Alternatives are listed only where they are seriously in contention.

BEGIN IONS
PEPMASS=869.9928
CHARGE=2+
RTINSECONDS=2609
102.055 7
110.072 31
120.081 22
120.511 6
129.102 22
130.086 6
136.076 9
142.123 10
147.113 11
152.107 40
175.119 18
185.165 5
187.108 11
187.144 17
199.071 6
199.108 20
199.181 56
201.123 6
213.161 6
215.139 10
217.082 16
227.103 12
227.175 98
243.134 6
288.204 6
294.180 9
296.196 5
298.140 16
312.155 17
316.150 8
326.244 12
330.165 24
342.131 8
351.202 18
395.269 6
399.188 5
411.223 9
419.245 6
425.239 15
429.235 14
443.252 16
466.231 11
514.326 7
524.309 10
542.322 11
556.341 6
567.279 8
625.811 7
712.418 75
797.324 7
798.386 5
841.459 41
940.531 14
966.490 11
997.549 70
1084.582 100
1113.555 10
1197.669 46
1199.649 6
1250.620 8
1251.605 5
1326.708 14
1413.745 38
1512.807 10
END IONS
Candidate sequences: {"LLVSELSGVEPK[+68.0262]MLR": "99%"}
Mods: crotonylation on K12
Chemical formula: C78H135N19O23S
Monoisotopic mass: 1737.9699 Da
Error: +0.7 ppm
Matched intensity: 72%
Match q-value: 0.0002
Protein match: Alanine--tRNA ligase (alaS, Q8X3W8)
Location: 773-787
Species: Escherichia coli
Neutral mass: 1737.971 Da
Residues whose order the peaks leave open: P11-K12
Interpreted peaks:
* 175.12 = y1+
* 288.20 = y2+
* 419.25 = y3+
* 712.42 = y5+
* 841.46 = y6+
* 940.53 = y7+
* 997.55 = y8+
* 1084.58 = y9+
* 1197.67 = y10+
* 1326.71 = y11+
* 1413.75 = y12+
* 1512.81 = y13+
* 227.18 = b2+
* 326.24 = b3+
* 542.32 = b5+
* 395.27 = b4-H2O+
* 524.31 = b5-H2O+
* 199.18 = a2+
* 514.33 = a5+
* 185.17 = LV-CO internal
* 187.11 = VS internal
* 199.07 = SE-H2O internal
* 199.11 = EP-CO internal
* 201.12 = LS internal
* 213.16 = LV internal
* 215.14 = EL-CO internal
* 217.08 = SE internal
* 227.10 = EP internal
* 243.13 = EL internal
* 294.18 = PK[+68.0262] internal
* 298.14 = VSE-H2O internal
* 312.16 = SEL-H2O internal
* 316.15 = VSE internal
* 330.17 = SEL internal
* 429.24 = LVSE internal
* 102.06 = Imm-E

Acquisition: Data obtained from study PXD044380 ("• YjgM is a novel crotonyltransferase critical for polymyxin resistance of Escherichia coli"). Sampled organism(s): Escherichia coli. The study asks whether lysine crotonylation occurs in Escherichia coli and how the crotonyltransferase YjgM affects polymyxin resistance through crotonylation of PmrA. Crotonylated peptides were enriched from whole-cell protein digests and analysed by LC-MS/MS. Only one wild-type run is deposited here. Recorded for this sample: material: whole-cell protein; genotype: wild type; extract: crotonyl-lysine peptide enrichment. Proteolysis: trypsin. MS2 spectra: HCD, acquired on Q Exactive.